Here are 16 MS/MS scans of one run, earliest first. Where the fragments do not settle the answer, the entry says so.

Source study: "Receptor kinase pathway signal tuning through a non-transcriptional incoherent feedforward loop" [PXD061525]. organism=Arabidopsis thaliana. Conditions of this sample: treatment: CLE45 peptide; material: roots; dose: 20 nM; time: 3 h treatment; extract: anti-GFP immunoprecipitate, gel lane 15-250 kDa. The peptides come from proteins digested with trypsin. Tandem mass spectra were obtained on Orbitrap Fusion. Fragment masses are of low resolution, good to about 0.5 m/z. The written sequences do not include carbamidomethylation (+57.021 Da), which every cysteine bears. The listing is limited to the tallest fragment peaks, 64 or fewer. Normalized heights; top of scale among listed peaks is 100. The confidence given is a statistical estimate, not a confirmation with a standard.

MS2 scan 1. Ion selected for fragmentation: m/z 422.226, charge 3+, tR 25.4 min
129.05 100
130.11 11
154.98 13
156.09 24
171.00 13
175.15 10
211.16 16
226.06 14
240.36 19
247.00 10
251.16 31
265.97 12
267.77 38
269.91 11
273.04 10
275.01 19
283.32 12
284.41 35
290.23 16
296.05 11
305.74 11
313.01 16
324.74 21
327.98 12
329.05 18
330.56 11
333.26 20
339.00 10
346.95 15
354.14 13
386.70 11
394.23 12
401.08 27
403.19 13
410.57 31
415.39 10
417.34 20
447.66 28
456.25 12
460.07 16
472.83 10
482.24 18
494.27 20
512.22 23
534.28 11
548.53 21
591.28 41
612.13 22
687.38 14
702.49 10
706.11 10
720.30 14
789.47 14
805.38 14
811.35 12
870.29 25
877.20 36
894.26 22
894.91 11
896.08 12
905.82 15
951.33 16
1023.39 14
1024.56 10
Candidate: none found

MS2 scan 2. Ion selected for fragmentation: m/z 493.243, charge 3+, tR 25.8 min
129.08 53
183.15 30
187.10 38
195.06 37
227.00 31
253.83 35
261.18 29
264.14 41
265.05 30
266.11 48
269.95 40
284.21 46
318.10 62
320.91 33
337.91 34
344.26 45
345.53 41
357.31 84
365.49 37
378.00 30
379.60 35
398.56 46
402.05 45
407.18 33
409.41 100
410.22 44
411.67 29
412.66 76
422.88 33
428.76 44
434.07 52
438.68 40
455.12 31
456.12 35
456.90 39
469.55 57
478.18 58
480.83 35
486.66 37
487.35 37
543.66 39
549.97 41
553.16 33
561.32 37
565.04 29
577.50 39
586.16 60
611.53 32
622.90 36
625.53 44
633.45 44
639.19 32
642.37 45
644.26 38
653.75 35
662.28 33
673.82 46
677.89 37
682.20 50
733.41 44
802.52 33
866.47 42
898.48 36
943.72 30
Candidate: no reliable match

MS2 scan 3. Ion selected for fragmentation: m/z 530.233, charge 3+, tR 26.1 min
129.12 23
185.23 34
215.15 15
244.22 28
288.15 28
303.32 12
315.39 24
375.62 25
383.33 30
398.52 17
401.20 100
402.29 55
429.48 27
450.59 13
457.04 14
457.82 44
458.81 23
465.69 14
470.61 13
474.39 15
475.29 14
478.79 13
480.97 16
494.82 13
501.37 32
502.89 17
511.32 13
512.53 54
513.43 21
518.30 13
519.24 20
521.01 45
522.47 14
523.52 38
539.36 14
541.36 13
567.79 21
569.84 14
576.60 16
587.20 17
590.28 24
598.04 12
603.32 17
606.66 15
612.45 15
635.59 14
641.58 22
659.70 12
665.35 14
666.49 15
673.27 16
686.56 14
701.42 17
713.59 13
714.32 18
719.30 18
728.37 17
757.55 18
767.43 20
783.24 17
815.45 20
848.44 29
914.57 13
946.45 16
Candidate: no reliable match

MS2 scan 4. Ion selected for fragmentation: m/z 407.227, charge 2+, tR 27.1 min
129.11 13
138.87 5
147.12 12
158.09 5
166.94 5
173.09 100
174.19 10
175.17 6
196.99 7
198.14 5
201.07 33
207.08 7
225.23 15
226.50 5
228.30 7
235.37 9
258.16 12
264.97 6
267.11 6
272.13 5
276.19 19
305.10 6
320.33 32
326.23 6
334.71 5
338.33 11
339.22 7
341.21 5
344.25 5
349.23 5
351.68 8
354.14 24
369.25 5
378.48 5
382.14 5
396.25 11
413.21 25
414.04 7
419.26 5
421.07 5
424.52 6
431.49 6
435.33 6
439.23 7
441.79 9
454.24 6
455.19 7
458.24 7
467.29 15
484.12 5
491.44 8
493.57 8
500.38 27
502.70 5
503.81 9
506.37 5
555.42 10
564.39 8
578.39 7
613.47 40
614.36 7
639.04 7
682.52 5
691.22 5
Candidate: SLLSHEK
Assignment confidence: probable
Interpreted peaks:
  129.11 y1-H2O
  147.12 y1
  173.09 a2
  201.07 b2
  258.16 y2-H2O
  276.19 y2
  396.25 y3-NH3
  413.21 y3
  414.04 y3 M+1
  500.38 y4
  613.47 y5
  614.36 y5 M+1

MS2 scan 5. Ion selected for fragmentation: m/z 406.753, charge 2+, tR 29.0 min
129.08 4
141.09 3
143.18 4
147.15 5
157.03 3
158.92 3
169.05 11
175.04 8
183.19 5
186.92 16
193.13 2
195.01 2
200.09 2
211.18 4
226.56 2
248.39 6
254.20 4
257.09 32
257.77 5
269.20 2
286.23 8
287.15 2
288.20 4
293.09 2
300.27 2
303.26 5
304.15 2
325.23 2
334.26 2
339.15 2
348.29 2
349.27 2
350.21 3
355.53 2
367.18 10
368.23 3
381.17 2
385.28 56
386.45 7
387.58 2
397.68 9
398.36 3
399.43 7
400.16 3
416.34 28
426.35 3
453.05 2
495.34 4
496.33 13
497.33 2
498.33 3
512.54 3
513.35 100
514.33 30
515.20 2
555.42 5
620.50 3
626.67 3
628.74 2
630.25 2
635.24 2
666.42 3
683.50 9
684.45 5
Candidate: EGLPLRK
Assignment confidence: probable
Interpreted peaks:
  147.15 y1
  169.05 b2-H2O
  186.92 b2
  257.09 y4^2
  286.23 y2-NH3
  300.27 b3
  303.26 y2
  397.68 prec-H2O^2
  416.34 y3
  496.33 y4-NH3
  497.33 y4-NH3 M+1
  513.35 y4
  514.33 y4 M+1
  683.50 y6
  684.45 y6 M+1

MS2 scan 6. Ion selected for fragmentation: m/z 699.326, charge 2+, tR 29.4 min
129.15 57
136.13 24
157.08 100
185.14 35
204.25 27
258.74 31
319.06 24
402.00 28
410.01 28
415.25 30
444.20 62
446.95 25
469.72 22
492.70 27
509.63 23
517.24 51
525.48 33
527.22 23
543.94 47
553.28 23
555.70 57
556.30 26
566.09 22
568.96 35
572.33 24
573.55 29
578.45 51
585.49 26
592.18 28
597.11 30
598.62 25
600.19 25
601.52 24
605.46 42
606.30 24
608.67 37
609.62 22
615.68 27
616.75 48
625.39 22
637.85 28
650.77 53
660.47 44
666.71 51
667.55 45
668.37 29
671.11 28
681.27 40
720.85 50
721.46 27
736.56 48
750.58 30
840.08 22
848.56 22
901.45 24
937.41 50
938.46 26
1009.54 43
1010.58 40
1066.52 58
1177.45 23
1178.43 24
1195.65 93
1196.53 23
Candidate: unidentified

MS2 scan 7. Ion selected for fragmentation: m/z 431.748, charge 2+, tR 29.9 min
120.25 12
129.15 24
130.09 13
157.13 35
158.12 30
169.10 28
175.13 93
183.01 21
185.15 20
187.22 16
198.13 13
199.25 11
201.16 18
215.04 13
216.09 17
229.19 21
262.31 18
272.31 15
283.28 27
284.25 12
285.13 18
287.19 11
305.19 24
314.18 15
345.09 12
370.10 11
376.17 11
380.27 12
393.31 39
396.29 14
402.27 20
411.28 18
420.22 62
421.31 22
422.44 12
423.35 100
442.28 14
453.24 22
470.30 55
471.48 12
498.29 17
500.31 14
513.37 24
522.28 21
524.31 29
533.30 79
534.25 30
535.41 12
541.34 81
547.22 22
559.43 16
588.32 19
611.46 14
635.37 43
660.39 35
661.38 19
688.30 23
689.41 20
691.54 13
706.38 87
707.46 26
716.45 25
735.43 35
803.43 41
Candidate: RALEAFR
Assignment confidence: probable
Interpreted peaks:
  120.25 immonium F
  129.15 a1
  157.13 y1-H2O
  175.13 y1
  305.19 y2-NH3
  376.17 y3-NH3
  393.31 y3
  453.24 b4-NH3
  470.30 b4
  471.48 b4 M+1
  522.28 y4
  524.31 b5-NH3
  541.34 b5
  635.37 y5
  688.30 b6
  706.38 y6
  707.46 y6 M+1

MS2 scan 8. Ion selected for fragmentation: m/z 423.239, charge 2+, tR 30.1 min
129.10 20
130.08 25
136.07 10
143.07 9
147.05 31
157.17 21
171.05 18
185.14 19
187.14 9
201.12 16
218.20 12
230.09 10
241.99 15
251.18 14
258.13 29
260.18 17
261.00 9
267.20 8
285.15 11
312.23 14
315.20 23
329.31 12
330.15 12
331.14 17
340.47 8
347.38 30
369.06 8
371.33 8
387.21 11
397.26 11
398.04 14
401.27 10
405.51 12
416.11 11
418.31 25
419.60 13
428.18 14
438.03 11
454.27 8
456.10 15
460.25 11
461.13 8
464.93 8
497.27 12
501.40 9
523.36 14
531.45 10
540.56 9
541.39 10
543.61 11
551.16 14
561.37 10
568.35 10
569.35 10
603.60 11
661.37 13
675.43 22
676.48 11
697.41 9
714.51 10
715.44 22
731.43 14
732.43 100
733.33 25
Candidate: unidentified

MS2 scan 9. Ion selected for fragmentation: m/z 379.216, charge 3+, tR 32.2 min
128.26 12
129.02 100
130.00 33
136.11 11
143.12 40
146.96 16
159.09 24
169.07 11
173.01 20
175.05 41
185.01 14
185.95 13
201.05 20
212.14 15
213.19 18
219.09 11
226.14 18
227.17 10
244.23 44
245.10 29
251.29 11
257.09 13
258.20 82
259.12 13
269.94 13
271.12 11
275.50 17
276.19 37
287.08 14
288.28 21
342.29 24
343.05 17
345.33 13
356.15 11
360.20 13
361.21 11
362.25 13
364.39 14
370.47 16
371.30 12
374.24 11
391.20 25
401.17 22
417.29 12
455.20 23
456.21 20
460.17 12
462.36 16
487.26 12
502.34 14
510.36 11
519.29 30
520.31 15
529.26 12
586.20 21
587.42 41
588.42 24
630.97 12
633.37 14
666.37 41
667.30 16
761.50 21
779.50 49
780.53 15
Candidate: no peptide assigned

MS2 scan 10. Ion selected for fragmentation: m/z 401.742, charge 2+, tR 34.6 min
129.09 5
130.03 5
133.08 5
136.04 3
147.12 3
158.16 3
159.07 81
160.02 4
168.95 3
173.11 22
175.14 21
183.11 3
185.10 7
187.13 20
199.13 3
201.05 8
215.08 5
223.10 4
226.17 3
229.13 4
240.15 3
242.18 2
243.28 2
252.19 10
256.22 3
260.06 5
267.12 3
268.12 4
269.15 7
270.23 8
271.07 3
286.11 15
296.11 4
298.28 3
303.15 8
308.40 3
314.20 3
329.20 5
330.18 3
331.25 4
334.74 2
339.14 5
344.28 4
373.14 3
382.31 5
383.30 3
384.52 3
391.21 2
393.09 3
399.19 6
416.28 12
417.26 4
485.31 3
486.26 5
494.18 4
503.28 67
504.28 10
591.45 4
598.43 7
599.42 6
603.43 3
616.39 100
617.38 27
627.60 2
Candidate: SVLSLQR
Assignment confidence: probable
Interpreted peaks:
  158.16 y1-NH3
  159.07 a2
  175.14 y1
  187.13 b2
  252.19 y4^2
  286.11 y2-NH3
  303.15 y2
  416.28 y3
  417.26 y3 M+1
  485.31 y4-H2O
  486.26 y4-NH3
  503.28 y4
  504.28 y4 M+1
  616.39 y5
  617.38 y5 M+1

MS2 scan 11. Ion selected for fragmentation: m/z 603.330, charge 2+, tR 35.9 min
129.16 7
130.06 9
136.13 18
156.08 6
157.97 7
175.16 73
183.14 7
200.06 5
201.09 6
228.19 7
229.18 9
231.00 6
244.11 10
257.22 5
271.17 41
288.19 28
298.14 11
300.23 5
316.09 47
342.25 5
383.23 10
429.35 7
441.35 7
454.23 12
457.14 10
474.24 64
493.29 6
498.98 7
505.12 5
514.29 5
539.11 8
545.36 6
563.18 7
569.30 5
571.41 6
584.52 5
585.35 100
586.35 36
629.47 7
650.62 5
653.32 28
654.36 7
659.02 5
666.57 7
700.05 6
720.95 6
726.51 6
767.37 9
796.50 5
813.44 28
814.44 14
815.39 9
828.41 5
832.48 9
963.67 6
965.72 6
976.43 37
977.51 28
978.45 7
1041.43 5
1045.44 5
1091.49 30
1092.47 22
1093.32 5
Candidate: unidentified

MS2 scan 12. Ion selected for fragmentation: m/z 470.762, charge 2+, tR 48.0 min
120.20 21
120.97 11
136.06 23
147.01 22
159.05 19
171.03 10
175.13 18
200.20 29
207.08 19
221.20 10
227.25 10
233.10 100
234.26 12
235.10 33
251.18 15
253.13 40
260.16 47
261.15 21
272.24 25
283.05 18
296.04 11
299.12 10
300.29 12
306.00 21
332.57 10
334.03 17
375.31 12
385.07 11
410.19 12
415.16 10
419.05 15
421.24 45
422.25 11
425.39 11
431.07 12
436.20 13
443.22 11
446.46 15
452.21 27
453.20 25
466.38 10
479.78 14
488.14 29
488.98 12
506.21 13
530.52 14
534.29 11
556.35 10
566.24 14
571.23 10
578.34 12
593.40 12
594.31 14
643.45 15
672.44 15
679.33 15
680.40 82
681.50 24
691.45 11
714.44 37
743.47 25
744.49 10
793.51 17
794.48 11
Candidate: FLSFADIK
Assignment confidence: probable
Interpreted peaks:
  147.01 y1
  233.10 a2
  260.16 y2
  261.15 b2
  375.31 y3
  566.24 b5
  593.40 y5
  680.40 y6
  681.50 y6 M+1
  793.51 y7

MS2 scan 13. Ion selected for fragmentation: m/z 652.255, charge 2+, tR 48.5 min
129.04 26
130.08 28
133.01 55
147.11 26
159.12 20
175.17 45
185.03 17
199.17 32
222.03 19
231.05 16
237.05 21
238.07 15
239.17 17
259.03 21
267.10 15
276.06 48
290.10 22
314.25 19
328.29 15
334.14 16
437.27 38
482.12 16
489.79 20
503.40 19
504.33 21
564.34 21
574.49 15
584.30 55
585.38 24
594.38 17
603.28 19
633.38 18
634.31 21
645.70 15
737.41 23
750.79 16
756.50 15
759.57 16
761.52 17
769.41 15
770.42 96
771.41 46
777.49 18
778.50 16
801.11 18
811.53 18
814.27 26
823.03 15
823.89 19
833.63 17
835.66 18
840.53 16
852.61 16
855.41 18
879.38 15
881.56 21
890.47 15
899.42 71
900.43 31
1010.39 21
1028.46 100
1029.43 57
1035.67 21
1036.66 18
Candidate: DCEEWFFDR
Assignment confidence: confident
Interpreted peaks:
  159.12 immonium W
  175.17 y1
  276.06 b2
  290.10 y2
  437.27 y3
  584.30 y4
  585.38 y4 M+1
  770.42 y5
  771.41 y5 M+1
  899.42 y6
  900.43 y6 M+1
  1028.46 y7
  1029.43 y7 M+1

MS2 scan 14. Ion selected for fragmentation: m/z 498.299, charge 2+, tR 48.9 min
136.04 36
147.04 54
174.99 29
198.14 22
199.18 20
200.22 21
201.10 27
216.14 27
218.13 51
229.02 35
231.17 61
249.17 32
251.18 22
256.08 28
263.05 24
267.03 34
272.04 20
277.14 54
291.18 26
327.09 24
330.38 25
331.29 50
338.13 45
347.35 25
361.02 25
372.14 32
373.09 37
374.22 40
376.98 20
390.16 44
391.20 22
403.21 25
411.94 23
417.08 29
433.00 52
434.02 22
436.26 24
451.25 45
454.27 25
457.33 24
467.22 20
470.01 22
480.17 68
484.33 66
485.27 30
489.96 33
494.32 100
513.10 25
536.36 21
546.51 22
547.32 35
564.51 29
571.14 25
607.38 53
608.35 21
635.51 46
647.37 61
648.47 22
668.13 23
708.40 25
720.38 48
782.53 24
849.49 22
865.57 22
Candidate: QFLLYIAK
Assignment confidence: confident
Interpreted peaks:
  136.04 immonium Y
  147.04 y1
  200.22 y2-H2O
  201.10 y2-NH3
  218.13 y2
  331.29 y3
  372.14 b3-NH3
  484.33 b4-H2O
  494.32 y4
  607.38 y5
  608.35 y5 M+1
  647.37 b5-H2O
  648.47 b5-H2O M+1
  720.38 y6
  849.49 b7

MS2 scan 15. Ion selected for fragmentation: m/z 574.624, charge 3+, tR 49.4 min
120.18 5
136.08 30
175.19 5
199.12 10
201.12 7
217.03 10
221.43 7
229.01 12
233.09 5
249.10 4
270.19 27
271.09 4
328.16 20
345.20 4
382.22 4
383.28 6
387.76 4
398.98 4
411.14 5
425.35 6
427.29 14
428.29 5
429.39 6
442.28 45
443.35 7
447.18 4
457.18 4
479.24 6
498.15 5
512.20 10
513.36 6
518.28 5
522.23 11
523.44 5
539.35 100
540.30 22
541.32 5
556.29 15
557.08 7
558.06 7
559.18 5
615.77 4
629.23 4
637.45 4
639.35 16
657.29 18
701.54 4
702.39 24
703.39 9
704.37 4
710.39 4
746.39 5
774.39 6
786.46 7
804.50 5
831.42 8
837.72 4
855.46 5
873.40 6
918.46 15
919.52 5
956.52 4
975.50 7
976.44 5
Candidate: no reliable match

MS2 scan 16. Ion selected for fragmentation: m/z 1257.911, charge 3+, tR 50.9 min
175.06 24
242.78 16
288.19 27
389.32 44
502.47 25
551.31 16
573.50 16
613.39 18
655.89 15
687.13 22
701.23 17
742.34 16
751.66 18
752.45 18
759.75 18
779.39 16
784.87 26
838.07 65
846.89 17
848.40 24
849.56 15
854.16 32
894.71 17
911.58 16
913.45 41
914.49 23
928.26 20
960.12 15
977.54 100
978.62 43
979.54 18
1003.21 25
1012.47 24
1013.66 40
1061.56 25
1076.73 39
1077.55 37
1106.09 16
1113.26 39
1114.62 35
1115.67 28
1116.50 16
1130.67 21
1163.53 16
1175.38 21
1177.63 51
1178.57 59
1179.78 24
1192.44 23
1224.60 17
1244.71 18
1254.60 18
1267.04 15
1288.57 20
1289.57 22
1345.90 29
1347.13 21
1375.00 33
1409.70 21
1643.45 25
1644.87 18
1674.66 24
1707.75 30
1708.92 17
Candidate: none found